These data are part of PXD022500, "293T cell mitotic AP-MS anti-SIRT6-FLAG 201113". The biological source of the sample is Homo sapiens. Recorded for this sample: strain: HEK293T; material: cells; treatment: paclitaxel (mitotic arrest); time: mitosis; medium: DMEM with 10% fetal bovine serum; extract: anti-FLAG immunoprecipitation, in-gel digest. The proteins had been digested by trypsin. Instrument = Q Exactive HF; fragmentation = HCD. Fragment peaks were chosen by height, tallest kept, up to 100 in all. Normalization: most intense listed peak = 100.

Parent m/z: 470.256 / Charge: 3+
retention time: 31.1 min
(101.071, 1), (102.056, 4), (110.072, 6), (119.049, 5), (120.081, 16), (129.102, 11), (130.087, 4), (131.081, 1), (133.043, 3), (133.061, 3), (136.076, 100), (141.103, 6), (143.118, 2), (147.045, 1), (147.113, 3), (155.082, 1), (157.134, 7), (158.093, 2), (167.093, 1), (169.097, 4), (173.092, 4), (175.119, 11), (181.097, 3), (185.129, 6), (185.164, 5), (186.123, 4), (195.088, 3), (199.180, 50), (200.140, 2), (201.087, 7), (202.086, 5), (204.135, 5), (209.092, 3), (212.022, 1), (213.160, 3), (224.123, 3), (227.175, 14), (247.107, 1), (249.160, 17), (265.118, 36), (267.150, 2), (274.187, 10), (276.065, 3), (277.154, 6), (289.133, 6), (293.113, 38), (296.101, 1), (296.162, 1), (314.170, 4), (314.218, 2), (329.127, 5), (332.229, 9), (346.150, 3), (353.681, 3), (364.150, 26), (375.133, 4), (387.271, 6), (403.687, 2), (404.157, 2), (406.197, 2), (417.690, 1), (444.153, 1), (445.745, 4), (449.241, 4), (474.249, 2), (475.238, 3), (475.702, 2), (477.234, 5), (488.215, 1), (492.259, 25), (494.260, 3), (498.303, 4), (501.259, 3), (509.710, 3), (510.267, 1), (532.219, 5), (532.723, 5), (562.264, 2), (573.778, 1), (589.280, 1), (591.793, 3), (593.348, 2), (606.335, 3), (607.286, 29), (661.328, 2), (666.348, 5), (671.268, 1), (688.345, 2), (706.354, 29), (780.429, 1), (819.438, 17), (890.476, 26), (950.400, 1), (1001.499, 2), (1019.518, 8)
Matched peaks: 147.113 y1 | 332.229 y2 | 492.259 y3 | 607.286 y4 | 706.354 y5 | 353.681 y5 2+ | 819.438 y6 | 890.476 y7 | 445.745 y7 2+ | 1019.518 y8 | 510.267 y8 2+ | 591.793 y9 2+ | 227.175 b2 | 129.102 y1-H2O | 130.087 y1-NH3 | 314.218 y2-H2O | 474.249 y3-H2O | 475.238 y3-NH3 | 589.280 y4-H2O | 688.345 y5-H2O | 1001.499 y8-H2O | 501.259 y8-H2O 2+ | 199.180 a2 | 157.134 int(AL-CO) | 173.092 int(EA-CO) | 185.129 int(AL) | 185.164 int(LV-CO) | 201.087 int(EA) | 213.160 int(LV) | 249.160 int(LY-CO) | 265.118 int(YE-CO) | 276.065 int(DC(+57.02)) | 277.154 int(LY) | 293.113 int(YE) | 296.162 int(EAL-H2O) | 314.170 int(EAL) | 364.150 int(YEA) | 375.133 int(VDC(+57.02)) | 406.197 int(LYE) | 477.234 int(LYEA) | 488.215 int(LVDC(+57.02)) | 102.056 Imm-E | 133.043 Imm-C(cam) | 136.076 Imm-Y
Best match: LLYEALVDC(+57.02)K(+57.02)K
Estimated probability: 75%
Alternatives: none